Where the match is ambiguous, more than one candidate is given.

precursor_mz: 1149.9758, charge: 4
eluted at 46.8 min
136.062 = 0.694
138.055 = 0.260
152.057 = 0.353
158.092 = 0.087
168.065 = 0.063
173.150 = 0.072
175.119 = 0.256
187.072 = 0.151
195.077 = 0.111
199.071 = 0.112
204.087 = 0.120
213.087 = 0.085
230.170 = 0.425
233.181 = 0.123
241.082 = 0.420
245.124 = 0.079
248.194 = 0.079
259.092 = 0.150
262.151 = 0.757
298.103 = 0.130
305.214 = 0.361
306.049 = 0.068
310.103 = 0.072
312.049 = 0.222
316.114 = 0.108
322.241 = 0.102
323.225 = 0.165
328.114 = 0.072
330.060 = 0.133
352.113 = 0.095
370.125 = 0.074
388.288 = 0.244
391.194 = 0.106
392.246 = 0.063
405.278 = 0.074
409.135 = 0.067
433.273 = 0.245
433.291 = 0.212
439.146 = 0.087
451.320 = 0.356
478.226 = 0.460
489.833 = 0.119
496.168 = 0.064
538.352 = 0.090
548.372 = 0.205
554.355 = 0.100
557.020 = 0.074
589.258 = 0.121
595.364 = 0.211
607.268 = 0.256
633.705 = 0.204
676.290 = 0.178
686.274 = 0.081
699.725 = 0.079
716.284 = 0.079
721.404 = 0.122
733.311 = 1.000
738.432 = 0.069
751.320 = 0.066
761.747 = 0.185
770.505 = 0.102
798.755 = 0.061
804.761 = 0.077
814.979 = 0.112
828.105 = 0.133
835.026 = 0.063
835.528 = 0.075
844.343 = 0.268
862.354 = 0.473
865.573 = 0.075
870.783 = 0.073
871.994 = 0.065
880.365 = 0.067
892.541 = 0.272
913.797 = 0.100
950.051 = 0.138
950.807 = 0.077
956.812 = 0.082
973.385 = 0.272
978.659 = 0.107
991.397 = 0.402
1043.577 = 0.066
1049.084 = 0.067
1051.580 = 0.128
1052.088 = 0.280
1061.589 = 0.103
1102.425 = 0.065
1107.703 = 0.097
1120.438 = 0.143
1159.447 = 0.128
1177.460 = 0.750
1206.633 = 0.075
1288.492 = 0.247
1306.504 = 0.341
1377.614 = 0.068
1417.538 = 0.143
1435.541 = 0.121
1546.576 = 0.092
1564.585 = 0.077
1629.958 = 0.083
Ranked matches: none found

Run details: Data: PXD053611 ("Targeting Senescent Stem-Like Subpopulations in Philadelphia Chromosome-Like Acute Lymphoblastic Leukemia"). The sample analysed here came from Mus musculus. Sample conditions: run type: fraction series; material: leukemia cells from xenograft; health: CRLF2-rearranged Ph-like B-cell acute lymphoblastic leukemia; treatment: ruxolitinib in vivo; extract: TiO2 phosphopeptide enrichment; mixed channels: ruxolitinib 0, 3, 7, 28, 56 days in two xenograft models; fraction: 15. Proteins were subjected to digestion with trypsin. Fragmentation by HCD; spectra measured on Q Exactive HF.